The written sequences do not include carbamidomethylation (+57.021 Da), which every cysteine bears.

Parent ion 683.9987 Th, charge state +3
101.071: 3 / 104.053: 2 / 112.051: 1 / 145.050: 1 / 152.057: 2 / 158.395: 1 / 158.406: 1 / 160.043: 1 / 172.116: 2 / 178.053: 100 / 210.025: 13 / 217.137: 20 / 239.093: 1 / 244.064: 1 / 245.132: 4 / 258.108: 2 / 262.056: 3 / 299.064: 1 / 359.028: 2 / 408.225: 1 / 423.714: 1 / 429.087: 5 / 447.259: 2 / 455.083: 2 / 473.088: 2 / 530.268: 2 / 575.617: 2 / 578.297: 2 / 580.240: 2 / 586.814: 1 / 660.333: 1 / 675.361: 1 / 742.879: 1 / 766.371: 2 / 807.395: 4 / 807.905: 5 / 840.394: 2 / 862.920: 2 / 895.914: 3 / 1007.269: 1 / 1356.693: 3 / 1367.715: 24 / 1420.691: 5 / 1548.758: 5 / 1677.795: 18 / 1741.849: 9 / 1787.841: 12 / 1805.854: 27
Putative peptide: MIQEQTM[Oxidation]LNVADNSGARR [0.90]
Elemental formula: C81H140N28O30S2
Bond coverage: 8 of 17
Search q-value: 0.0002
Neutral mass: 2048.974 Da
Residues whose order the peaks leave open: M1-I2, N9-V10, A11-R18
Identified fragments:
m/z 1805.854: y16+
m/z 217.137: a2+
m/z 1677.795: y15+
m/z 1787.841: y16-H2O+
m/z 1741.849: y16-CH4SO+
m/z 1548.758: y14+
m/z 1420.691: y13+
m/z 245.132: b2+
m/z 101.071: imm. Q
m/z 1356.693: y13-CH4SO+
m/z 530.268: y10++
m/z 104.053: imm. M
m/z 578.297: y11-NH3++
m/z 766.371: y14-NH3++
m/z 423.714: y8++
m/z 660.333: y12++
m/z 586.814: y11++

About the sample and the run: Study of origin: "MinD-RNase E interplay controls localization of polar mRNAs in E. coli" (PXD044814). The sample is from Escherichia coli. Sample conditions: strain: chi1488 (minicell-producing); material: minicells (cell poles); extract: anti-GFP pull-down of MS2-GFP-bound RNA, on-bead tryptic digest. Proteolysis: trypsin. The instrument was Q Exactive Plus. Fragment m/z values are singly charged equivalents where a charge could be assigned, and as recorded otherwise.